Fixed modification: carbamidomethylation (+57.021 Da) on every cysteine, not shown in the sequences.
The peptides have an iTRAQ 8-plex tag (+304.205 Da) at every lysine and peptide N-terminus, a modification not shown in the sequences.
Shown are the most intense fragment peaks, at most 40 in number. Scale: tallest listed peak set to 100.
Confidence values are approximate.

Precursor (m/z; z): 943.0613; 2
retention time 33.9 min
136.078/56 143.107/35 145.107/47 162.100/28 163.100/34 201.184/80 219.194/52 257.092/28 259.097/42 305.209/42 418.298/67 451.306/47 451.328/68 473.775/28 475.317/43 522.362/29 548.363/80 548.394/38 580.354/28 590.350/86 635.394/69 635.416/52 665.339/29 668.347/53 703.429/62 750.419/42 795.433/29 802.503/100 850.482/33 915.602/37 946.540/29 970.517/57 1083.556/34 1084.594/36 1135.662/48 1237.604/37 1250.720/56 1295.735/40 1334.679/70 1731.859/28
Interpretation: LGDIVLGYDSPK
Match confidence: 99%
Also possible: none found
Chemical formula: C72[13C]14H141N19[15N]2O25 | Error: +13.9 ppm | Backbone bonds with an ion: 9 of 11 | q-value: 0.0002 | Source protein: Aldose 1-epimerase (Ahy_B10g105459, A0A444X861) | Protein positions: 64-75 | Species: Arachis hypogaea | Precursor neutral mass: 1884.108 Da | Residues whose order the peaks leave open: G7-Y8, P11-K12
Interpreted peaks:
m/z 548.363: y2
m/z 635.394: y3
m/z 750.419: y4
m/z 970.517: y6
m/z 1295.735: y9
m/z 418.298: b1
m/z 475.317: b2
m/z 590.350: b3
m/z 703.429: b4
m/z 802.503: b5
m/z 1135.662: b8
m/z 136.078: immonium Y

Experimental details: The sample was obtained from Arachis hypogaea. Conditions of this sample: run type: fraction series; material: shell; extract: high-pH reversed-phase peptide fraction; itraq channels: mixed treatment conditions. Proteolysis: trypsin. Recorded on TripleTOF 5600.